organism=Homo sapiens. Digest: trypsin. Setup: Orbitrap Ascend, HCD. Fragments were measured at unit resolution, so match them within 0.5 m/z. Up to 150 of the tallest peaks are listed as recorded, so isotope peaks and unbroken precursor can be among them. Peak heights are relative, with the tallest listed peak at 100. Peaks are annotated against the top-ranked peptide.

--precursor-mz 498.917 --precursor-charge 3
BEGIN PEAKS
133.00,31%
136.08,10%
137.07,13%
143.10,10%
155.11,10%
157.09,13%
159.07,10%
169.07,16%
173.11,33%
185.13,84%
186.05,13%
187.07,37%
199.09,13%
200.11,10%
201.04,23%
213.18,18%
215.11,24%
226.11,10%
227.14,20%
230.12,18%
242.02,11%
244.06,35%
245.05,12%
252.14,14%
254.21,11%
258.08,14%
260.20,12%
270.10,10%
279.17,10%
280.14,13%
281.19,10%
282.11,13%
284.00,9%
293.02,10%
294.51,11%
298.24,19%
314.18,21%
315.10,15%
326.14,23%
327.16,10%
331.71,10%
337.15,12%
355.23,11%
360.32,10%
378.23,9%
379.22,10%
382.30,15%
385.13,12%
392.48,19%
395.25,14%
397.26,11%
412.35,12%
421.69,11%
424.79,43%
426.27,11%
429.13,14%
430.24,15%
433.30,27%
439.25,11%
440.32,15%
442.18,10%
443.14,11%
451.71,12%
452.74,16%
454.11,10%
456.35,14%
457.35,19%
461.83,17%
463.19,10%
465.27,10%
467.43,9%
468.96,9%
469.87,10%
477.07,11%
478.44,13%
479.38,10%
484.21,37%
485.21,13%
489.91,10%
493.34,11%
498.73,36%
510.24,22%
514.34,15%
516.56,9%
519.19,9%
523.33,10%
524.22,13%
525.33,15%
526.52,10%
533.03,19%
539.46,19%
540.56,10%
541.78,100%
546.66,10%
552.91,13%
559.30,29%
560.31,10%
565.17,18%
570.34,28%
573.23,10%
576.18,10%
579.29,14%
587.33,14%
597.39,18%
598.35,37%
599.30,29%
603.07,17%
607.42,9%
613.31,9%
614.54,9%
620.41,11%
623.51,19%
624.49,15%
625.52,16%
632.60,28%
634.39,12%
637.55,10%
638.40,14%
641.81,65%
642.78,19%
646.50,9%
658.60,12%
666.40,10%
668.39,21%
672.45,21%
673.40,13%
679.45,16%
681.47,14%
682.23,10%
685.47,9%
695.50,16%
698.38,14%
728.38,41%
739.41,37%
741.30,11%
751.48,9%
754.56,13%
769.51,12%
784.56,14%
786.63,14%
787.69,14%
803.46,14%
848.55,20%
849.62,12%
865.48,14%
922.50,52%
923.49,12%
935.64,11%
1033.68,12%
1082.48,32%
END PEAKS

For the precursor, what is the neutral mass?
(m/z − 1.00728) × 3 = 1493.729 Da.

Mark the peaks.
ion	m/z
y1	185.13
y2	298.24
y3	484.21
y5	728.38
y6	865.48
y6++	433.30
y7	922.50
y7++	461.83
y8	1082.48
y8++	541.78
y9++	598.35
y10++	641.81
y11++	698.38
b2	213.18
b5	573.23
b4-H2O	395.25
Imm-W	159.07
y3 13C	485.21
y7 13C	923.49

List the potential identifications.
VLSLC[Carbamidomethyl]GHEDWIR[Label:13C(6)15N(4)]
Estimated probability: 0.99

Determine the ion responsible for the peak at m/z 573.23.
mz=573.23; ion=b5; description=the first 5 residues (VLSLC), charge 1+

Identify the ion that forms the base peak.
m/z 541.78 is due to y8++, that is, the last 8 residues (CGHEDWIR), charge 2+.

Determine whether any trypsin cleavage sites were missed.
No missed sites.

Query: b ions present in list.
b2 and b5.